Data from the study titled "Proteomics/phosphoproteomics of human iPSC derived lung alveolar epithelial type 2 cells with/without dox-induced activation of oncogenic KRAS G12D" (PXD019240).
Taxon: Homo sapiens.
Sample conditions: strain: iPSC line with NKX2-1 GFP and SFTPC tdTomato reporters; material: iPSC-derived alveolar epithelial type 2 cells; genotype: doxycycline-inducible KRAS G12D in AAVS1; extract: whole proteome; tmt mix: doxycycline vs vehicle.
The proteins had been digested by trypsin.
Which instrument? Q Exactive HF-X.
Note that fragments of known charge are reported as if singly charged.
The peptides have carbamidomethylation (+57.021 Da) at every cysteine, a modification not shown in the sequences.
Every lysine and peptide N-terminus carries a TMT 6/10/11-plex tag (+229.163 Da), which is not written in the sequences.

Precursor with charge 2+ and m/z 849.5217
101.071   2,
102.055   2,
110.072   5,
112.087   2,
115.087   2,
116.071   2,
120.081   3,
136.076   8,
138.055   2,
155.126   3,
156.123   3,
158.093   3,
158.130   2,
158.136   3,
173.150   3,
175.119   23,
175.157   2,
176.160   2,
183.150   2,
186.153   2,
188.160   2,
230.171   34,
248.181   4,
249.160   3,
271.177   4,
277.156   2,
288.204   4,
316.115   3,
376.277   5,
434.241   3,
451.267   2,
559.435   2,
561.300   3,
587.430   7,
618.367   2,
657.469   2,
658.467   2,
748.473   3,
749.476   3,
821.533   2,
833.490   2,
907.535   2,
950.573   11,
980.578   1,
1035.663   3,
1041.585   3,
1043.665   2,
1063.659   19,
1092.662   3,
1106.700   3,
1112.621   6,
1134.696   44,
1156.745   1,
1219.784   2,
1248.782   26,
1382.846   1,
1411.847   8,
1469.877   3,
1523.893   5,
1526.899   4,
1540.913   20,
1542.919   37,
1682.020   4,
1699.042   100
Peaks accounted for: 1134.696 is b6; 230.171 is cleaved tag; 175.119 is y1; 1063.659 is b5; 950.573 is b4; 136.076 is imm Y; 587.430 is b1; 271.177 is y2-NH3; 288.204 is y2; 1106.700 is a6; 158.093 is y1-NH3; 1035.663 is a5; 748.473 is y6; 434.241 is y3-NH3; 559.435 is a1; 451.267 is y3; 658.467 is b2; 112.087 is imm R-NH3; 618.367 is y5-NH3; 102.055 is imm E; 821.533 is b3
Best match: KAYELALYLR, very strong, 99%
Mods: only the fixed ones; Formula: C75[13C]8H134N16[15N]2O19; Theoretical neutral mass: 1697.0282 Da; Precursor mass error: +0.4 ppm; Intensity explained: 38%; Bond coverage: 9 of 9; From protein: Isoform IIb of Profilin-2 (PFN2, P35080-2); Species: Homo sapiens; Measured neutral mass: 1697.029 Da